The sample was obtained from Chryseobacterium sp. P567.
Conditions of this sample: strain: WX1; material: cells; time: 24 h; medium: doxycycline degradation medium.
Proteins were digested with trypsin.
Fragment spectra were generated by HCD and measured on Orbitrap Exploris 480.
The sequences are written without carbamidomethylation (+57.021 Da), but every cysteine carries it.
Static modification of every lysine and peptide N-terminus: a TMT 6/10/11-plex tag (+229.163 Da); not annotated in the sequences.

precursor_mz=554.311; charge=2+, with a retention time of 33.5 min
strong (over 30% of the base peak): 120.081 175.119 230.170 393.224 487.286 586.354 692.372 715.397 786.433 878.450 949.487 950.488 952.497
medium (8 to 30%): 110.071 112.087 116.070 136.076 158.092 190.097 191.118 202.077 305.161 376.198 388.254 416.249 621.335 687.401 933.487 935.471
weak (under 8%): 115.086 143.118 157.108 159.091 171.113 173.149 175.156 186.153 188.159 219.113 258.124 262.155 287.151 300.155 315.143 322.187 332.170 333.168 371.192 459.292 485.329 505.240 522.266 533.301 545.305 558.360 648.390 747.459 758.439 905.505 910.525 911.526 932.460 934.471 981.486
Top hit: WAVEAFR
Match confidence: 99%
Molecular formula: C50[13C]4H79N12[15N]O12
Calculated mass: 1106.6076 Da
Bonds covered: 6 of 6
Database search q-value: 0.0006
Stretches of unproven order: none
Matched peaks: imm(R-NH3) at 112.087, imm(F) at 120.081, int. AV-CO at 143.118, y1-H2O at 157.108, y1-NH3 at 158.092, imm(W) at 159.091, int. AV at 171.113, y1 at 175.119, int. AF-CO at 191.118, int. AF at 219.113, cleaved tag at 230.170, int. AVE at 300.155, y2-NH3 at 305.161, y2 at 322.187, int. AVEA at 371.192, y3-NH3 at 376.198, a1 at 388.254, y3 at 393.224, b1 at 416.249, a2 at 459.292, b2 at 487.286, y4-NH3 at 505.240, y4 at 522.266, p-H2O^2+ at 545.305, a3 at 558.360, b3 at 586.354, y5 at 621.335, a4 at 687.401, y6 at 692.372, b4 at 715.397, a5 at 758.439, b5 at 786.433